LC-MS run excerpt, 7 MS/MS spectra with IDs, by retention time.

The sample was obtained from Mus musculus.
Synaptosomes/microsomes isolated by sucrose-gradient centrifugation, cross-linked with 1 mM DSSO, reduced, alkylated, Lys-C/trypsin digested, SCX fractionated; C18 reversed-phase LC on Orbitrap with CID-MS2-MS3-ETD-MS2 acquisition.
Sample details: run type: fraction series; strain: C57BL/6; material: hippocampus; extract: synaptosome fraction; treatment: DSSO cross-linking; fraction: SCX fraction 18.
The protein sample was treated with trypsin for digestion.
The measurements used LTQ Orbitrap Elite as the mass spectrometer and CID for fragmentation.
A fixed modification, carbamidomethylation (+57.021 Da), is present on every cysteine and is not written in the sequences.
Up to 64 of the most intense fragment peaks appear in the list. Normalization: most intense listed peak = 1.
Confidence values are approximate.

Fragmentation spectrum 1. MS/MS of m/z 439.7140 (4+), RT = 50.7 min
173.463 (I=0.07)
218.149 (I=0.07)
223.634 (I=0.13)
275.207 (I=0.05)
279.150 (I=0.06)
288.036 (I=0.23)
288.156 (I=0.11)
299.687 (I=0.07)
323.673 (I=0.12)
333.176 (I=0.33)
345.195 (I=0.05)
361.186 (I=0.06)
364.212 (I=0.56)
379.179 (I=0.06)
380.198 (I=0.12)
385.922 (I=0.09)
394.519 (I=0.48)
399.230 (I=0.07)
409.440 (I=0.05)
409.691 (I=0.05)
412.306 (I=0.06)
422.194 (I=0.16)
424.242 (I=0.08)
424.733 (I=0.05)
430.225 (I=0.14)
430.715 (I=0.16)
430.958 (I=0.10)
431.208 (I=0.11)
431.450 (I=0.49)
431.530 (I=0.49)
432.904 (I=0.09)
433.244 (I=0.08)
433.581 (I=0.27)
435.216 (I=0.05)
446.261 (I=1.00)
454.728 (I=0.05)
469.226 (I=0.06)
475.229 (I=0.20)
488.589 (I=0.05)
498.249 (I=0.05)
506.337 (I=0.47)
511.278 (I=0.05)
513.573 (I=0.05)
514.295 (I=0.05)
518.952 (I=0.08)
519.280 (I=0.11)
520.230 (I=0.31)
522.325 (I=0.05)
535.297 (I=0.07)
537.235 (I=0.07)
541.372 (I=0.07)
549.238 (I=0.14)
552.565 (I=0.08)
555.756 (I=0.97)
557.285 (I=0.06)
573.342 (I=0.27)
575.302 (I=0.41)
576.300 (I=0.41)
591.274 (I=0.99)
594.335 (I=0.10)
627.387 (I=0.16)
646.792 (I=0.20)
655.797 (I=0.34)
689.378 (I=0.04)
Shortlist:
  KEDEHVVASDAELDAK, 0.90
Calculated mass: 1754.8323 Da; Intensity explained: 46%; From protein: Islet cell autoantigen 1-like protein (Ica1l, Q3TY65); Position in protein: 37-52
What each peak is: 218.149 (y2) | 223.634 (y4^2) | 279.150 (y5-H2O^2) | 288.156 (y5^2) | 323.673 (y6^2) | 333.176 (y3) | 394.519 (b11^3) | 435.216 (p-H2O^4) | 446.261 (y4) | 454.728 (b8^2) | 475.229 (b13^3) | 513.573 (b14^3) | 555.756 (b10^2) | 575.302 (y5) | 591.274 (b11^2) | 646.792 (b12-H2O^2) | 655.797 (b12^2)

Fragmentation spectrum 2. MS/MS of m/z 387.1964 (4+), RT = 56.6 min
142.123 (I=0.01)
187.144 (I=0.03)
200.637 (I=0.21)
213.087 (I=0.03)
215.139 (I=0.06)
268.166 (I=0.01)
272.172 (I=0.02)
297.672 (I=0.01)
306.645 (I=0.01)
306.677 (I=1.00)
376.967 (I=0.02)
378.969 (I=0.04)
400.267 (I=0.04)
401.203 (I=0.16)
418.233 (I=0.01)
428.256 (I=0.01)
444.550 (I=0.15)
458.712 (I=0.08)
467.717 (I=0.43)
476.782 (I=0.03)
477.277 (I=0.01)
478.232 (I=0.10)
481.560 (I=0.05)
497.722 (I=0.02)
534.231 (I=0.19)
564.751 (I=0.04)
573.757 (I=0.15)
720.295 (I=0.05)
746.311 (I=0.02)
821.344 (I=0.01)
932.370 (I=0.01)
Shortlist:
  LTADFRDDPDPRK, 0.90
Calculated mass: 1544.7583 Da; Intensity explained: 89%; From protein: Aspartate aminotransferase, cytoplasmic (Got1, P05201); Position in protein: 21-33
What each peak is: 187.144 (a2) | 200.637 (y3^2) | 213.087 (int(DP)) | 215.139 (b2) | 268.166 (b3-H2O) | 297.672 (y5-H2O^2) | 306.677 (y5^2) | 400.267 (y3) | 401.203 (b4) | 444.550 (y11^3) | 458.712 (b8-H2O^2) | 467.717 (b8^2) | 478.232 (y12^3) | 534.231 (int(DFRD)) | 564.751 (b10-H2O^2) | 573.757 (b10^2)

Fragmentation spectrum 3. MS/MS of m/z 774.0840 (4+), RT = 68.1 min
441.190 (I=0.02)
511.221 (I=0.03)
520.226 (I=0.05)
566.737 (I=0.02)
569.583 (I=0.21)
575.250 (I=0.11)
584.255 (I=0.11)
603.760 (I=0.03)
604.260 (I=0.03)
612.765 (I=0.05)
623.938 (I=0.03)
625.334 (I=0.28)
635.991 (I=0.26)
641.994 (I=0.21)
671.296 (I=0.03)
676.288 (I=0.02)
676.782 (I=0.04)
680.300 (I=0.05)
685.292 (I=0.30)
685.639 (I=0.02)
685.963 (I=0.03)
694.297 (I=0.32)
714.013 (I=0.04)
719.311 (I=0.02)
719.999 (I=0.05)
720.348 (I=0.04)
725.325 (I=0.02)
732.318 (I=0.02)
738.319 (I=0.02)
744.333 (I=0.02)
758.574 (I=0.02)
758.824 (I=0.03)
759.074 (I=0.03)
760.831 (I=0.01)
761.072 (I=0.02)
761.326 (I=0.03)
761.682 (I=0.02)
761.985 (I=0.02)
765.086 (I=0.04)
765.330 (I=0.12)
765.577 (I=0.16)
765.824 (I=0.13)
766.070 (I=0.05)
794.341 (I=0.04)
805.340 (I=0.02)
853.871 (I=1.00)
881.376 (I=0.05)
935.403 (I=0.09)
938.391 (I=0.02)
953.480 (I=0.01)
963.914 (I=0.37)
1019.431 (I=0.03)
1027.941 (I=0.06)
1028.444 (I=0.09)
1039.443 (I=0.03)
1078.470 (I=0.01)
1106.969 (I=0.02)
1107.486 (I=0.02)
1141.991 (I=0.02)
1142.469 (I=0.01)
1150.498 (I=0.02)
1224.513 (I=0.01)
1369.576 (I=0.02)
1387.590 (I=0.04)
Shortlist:
  FRMCQASGTQGYPCEGTGEEVKPCSEK, 0.90
Calculated mass: 3092.3096 Da; Intensity explained: 64%; From protein: Adhesion G protein-coupled receptor B2 (Adgrb2, Q8CGM1); Position in protein: 490-516
What each peak is: 441.190 (b7^2) | 511.221 (b9-H2O^2) | 520.226 (b9^2) | 569.583 (y15^3) | 575.250 (b10-H2O^2) | 584.255 (b10^2) | 603.760 (b11-H2O^2) | 604.260 (b11-NH3^2) | 612.765 (b11^2) | 623.938 (y16^3) | 685.292 (b12-H2O^2) | 685.639 (y18^3) | 694.297 (b12^2) | 719.311 (y19^3) | 725.325 (y13^2) | 738.319 (y20^3) | 794.341 (b6) | 805.340 (y14^2) | 853.871 (y15^2) | 881.376 (b7) | 935.403 (y16^2) | 938.391 (b8) | 963.914 (y17^2) | 1019.431 (y18-NH3^2) | 1027.941 (y18^2) | 1028.444 (y18^2 13C) | 1039.443 (b9) | 1078.470 (y19^2) | 1106.969 (y20^2) | 1141.991 (y21-NH3^2) | 1150.498 (y21^2) | 1224.513 (b11) | 1369.576 (b12-H2O) | 1387.590 (b12)

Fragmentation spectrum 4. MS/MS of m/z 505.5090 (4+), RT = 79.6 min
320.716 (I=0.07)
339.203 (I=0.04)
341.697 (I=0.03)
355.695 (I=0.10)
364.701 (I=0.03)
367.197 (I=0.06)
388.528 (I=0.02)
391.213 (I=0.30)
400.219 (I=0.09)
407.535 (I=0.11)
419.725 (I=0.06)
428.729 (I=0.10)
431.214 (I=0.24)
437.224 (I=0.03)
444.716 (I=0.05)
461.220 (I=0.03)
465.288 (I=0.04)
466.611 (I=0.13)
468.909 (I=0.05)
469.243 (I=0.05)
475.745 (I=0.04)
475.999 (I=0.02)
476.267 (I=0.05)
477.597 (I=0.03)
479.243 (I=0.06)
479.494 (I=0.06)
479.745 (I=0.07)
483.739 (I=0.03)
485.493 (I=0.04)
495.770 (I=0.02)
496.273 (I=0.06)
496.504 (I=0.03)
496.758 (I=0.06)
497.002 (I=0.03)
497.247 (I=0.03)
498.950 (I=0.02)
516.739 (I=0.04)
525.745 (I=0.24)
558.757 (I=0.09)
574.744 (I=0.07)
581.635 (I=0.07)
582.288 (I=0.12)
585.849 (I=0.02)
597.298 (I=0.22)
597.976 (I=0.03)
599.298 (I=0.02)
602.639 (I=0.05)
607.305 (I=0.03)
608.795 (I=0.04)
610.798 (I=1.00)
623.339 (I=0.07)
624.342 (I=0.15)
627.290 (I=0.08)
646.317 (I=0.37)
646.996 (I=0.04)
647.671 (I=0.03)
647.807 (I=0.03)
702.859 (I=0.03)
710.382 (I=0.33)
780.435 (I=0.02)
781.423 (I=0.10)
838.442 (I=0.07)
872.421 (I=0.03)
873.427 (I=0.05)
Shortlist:
  ELRSELAGIEQSHTSAYK, 0.90
Calculated mass: 2018.0069 Da; Intensity explained: 65%; From protein: BTB/POZ domain-containing protein 8 (Btbd8, D3YUB6); Position in protein: 1020-1037
What each peak is: 355.695 (b6-H2O^2) | 364.701 (b6^2) | 388.528 (y10^3) | 391.213 (b7-H2O^2) | 400.219 (b7^2) | 407.535 (y11^3) | 419.725 (b8-H2O^2) | 428.729 (b8^2) | 431.214 (y12^3) | 461.220 (y8^2) | 468.909 (y13^3) | 469.243 (b4-NH3) | 476.267 (b9-H2O^2) | 516.739 (y9-H2O^2) | 525.745 (y9^2) | 582.288 (y10^2) | 597.298 (b5-H2O) | 610.798 (y11^2) | 646.317 (y12^2) | 702.859 (y13^2) | 710.382 (b6-H2O) | 781.423 (b7-H2O) | 838.442 (b8-H2O)

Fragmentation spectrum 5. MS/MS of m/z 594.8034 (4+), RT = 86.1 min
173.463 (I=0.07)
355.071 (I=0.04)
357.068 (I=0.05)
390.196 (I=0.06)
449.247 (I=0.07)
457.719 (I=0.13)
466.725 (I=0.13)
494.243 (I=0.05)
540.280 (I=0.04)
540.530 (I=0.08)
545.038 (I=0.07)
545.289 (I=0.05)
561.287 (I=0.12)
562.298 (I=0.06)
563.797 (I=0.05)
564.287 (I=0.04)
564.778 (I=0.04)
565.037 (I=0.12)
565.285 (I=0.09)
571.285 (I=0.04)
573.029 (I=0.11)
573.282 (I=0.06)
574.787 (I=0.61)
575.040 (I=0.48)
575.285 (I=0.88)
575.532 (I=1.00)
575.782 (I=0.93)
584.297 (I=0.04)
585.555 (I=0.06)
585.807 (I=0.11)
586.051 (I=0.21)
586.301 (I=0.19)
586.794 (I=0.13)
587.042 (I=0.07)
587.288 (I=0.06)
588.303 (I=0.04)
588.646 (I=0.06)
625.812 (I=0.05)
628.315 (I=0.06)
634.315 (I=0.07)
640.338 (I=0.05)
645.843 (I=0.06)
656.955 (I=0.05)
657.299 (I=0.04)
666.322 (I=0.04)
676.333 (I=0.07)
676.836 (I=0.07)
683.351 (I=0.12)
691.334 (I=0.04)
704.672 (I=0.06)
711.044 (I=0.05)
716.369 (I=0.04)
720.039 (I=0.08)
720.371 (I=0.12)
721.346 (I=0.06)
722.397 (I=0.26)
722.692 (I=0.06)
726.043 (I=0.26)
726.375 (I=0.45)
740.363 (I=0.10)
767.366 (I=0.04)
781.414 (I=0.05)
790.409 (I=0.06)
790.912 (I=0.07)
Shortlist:
  AEQELRVAQTEFDRQAEVTR, 0.90
Calculated mass: 2375.1829 Da; Intensity explained: 17%; From protein: Endophilin-B2 (Sh3glb2, Q8R3V5); Position in protein: 217-236
What each peak is: 449.247 (b8^2) | 561.287 (y9^2) | 563.797 (b10^2) | 625.812 (y10^2) | 628.315 (b11^2) | 640.338 (y16^3) | 676.333 (y11^2) | 676.836 (y11^2 13C) | 683.351 (y17^3) | 726.043 (y18^3) | 726.375 (y18^3 13C) | 740.363 (y12^2) | 767.366 (y13-NH3^2)

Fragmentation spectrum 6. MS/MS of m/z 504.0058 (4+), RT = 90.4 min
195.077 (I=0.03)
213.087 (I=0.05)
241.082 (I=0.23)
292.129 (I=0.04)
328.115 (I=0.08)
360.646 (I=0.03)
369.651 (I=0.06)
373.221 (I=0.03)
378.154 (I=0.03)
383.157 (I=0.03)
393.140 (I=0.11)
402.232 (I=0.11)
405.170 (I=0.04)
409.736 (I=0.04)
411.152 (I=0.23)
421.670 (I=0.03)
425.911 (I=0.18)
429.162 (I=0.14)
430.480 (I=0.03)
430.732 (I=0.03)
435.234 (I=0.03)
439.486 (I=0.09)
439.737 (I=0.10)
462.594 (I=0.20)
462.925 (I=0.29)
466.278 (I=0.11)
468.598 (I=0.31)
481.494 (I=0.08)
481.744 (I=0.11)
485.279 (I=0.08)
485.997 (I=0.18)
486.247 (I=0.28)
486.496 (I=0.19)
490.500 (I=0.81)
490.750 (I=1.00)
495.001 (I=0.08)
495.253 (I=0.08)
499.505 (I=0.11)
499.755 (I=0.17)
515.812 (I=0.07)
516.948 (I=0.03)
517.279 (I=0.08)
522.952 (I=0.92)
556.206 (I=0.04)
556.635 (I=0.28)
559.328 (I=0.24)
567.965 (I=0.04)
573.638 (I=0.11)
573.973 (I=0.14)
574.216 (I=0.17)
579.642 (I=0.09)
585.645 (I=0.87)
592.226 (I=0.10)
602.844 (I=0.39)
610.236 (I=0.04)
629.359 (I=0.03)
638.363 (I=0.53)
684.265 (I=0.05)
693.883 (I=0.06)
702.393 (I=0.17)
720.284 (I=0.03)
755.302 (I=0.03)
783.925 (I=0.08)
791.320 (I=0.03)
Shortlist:
  EESTYQASSVLHNIHGLK, 0.99
Calculated mass: 2011.9963 Da; Intensity explained: 53%; From protein: Inactive dipeptidyl peptidase 10 (Dpp10, Q6NXK7); Position in protein: 699-716
What each peak is: 241.082 (b2-H2O) | 292.129 (int(YQ)) | 328.115 (b3-H2O) | 373.221 (y10^3) | 402.232 (y11^3) | 409.736 (y7^2) | 425.911 (y12^3) | 429.162 (b4-H2O) | 439.486 (y16^4) | 439.737 (y16^4 13C) | 466.278 (y8^2) | 468.598 (y13^3) | 499.505 (p-H2O^4) | 499.755 (p-NH3^4) | 515.812 (y9^2) | 522.952 (y14^3) | 556.635 (y15^3) | 559.328 (y10^2) | 585.645 (y16^3) | 592.226 (b5-H2O) | 602.844 (y11^2) | 610.236 (b5) | 629.359 (y12-H2O^2) | 638.363 (y12^2) | 693.883 (y13-NH3^2) | 702.393 (y13^2) | 720.284 (b6-H2O) | 783.925 (y14^2) | 791.320 (b7-H2O)

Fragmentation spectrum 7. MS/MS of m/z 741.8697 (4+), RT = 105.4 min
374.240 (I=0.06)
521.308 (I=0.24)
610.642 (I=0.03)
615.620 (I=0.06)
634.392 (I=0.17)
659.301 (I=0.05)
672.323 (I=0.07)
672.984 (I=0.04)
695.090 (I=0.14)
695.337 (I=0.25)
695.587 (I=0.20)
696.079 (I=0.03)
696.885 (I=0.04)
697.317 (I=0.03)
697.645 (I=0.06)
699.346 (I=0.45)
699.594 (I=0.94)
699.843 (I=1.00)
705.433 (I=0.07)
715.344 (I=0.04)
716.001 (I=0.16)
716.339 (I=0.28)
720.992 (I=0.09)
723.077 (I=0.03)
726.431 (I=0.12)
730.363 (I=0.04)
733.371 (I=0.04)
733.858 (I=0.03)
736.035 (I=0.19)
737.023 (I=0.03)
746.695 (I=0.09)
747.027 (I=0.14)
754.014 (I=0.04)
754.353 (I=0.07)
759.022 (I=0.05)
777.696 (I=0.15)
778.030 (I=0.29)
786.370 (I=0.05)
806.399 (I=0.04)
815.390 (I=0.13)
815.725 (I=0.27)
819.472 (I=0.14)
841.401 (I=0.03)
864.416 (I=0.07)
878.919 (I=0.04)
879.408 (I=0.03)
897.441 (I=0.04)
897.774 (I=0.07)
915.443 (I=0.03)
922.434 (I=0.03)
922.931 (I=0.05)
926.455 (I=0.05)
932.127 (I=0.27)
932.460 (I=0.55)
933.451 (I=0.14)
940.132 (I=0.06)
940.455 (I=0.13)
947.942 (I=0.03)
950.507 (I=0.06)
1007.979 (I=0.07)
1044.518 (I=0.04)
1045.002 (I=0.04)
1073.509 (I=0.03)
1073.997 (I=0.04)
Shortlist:
  VAPCQPEGAHRQQGALQGEMNALFVQK, 0.90
Calculated mass: 2963.4494 Da; Intensity explained: 69%
What each peak is: 374.240 (y3) | 521.308 (y4) | 634.392 (y5) | 672.323 (b19^3) | 699.346 (y25^4) | 699.594 (y25^4 13C) | 699.843 (y25^4 13C2) | 705.433 (y6) | 716.001 (b20^3) | 716.339 (b20^3 13C) | 754.014 (b21^3) | 754.353 (b21^3 13C) | 777.696 (b22^3) | 778.030 (b22^3 13C) | 815.390 (b23^3) | 815.725 (b23^3 13C) | 819.472 (y7) | 864.416 (b24^3) | 897.441 (b25^3) | 897.774 (b25^3 13C) | 932.127 (y25^3) | 932.460 (y25^3 13C) | 940.132 (b26^3) | 950.507 (y8) | 1007.979 (b19^2) | 1073.509 (b20^2)